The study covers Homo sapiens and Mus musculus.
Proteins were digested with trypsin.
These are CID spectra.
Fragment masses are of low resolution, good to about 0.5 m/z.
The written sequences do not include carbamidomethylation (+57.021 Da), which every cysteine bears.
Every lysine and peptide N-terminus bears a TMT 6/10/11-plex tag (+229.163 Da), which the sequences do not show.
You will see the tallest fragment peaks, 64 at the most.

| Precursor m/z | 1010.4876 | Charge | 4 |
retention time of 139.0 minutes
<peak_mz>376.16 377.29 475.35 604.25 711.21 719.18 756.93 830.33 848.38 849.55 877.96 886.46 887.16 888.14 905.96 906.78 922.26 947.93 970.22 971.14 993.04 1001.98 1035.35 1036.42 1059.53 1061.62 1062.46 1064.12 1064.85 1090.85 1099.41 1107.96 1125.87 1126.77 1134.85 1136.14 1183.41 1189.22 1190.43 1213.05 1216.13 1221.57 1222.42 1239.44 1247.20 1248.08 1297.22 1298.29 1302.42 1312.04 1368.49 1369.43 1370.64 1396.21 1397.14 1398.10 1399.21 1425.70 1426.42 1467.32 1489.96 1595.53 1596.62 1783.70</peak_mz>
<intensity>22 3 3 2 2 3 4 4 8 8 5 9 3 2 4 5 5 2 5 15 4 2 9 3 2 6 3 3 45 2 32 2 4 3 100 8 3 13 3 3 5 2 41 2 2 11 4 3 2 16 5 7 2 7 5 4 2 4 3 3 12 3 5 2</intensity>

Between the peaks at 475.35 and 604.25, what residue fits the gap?
Delta = 128.90; match: glutamate (E) (residue mass 129.04).

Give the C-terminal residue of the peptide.
K = lysine.

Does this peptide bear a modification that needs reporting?
None.

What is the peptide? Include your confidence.
TFPPEEEAETHAELEEQAPEGADIQNVEDEVK (high)

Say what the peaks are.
[(1134.85, "b18^2"), (1099.41, "b17^2"), (376.16, "y1"), (1312.04, "b22^2"), (1489.96, "b25^2"), (1035.35, "b16^2"), (886.46, "y14^2"), (848.38, "y5"), (1061.62, "y7"), (905.96, "b14^2"), (1425.70, "b24^2"), (830.33, "y5-H2O"), (1062.46, "y7 13C"), (719.18, "y4"), (377.29, "y1 13C"), (475.35, "y2"), (604.25, "y3"), (1059.53, "b7")]

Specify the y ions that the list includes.
y1, y2, y3, y4, y5, y7 and y14.

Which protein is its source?
Aspartyl/asparaginyl beta-hydroxylase (Asph, Q8BSY0, Mus musculus), residues 127 to 158.

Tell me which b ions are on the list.
b7, b14, b16, b17, b18, b22, b24 and b25.